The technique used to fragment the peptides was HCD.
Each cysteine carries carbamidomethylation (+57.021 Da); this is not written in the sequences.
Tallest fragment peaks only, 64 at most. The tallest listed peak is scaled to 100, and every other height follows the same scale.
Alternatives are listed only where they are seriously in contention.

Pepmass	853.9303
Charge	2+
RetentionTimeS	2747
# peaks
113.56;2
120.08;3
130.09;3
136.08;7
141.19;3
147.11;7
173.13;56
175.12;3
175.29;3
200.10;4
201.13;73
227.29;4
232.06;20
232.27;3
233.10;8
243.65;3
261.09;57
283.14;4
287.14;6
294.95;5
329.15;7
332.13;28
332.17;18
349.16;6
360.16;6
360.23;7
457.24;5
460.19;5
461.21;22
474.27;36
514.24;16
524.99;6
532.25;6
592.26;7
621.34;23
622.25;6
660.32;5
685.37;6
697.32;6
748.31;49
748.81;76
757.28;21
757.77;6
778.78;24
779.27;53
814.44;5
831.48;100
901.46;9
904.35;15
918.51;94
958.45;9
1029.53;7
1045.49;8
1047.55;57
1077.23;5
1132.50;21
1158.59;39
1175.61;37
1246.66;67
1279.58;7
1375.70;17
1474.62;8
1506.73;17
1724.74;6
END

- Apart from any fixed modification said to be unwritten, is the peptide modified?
  None.

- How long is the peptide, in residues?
  15 amino acid residues.

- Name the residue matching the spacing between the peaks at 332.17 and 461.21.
  Spacing 129.04 -> glutamate (E), residue mass 129.04.

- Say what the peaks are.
  147.11 = y1+, 360.23 = y3+, 474.27 = y4+, 621.34 = y5+, 831.48 = y7+, 918.51 = y8+, 1047.55 = y9+, 1175.61 = y10+, 1246.66 = y11+, 1375.70 = y12+, 1506.73 = y13+, 201.13 = b2+, 332.17 = b3+, 461.21 = b4+, 532.25 = b5+, 130.09 = y1-NH3+, 457.24 = y4-NH3+, 1158.59 = y10-NH3+, 514.24 = b5-H2O+, 173.13 = a2+, 200.10 = internal AQ, 233.10 = internal ME-CO, 261.09 = internal ME, 329.15 = internal EAQ, 332.13 = internal MEA, 360.16 = internal VME, 460.19 = internal MEAQ, 685.37 = internal PLFNNV, 120.08 = Imm-F

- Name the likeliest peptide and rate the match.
  TVMEAQESPLFNNVK (99%)

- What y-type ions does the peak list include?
  y1, y3, y4, y5, y7, y8, y9, y10, y11, y12 and y13.